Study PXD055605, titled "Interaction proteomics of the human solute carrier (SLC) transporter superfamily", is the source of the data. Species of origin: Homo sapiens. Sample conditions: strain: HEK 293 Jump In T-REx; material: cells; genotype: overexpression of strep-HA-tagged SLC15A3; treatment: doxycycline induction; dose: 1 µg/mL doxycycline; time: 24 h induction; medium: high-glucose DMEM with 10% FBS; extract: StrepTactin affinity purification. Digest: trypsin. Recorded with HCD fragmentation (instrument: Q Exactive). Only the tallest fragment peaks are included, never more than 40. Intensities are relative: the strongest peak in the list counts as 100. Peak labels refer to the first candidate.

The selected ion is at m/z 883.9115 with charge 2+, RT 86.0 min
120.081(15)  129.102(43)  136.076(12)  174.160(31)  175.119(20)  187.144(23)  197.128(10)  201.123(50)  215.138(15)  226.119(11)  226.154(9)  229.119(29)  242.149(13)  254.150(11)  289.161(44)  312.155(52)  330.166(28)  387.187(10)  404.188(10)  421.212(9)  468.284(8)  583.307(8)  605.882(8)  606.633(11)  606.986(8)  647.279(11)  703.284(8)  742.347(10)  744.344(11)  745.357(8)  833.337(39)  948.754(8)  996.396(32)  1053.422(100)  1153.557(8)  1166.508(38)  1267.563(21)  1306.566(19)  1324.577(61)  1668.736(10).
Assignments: 175.12 y1; 289.16 y2; 404.19 y3; 647.28 y5; 833.34 y7; 996.40 y8; 1053.42 y9; 1166.51 y10; 1267.56 y11; 1324.58 y12; 229.12 b2; 330.17 b3; 1306.57 y12-H2O; 312.16 b3-H2O; 583.31 b6-H2O; 201.12 a2; 187.14 IT-CO internal; 197.13 IT-H2O internal; 215.14 IT internal; 136.08 imm(Y)
Top candidate: DITLGTLGYGENEDNR (confidence 99%)
PTMs: none
Chemical formula: C73H115N21O30
Calculated mass: 1765.8119 Da
Bond coverage: 12 of 15
From protein: Mucolipin-2 (MCOLN2, Q8IZK6)
Residues: 143-158
Taxon: Homo sapiens
Measured neutral mass: 1765.808 Da
Residues whose order the peaks leave open: D1-I2, G10-E11, N12-E13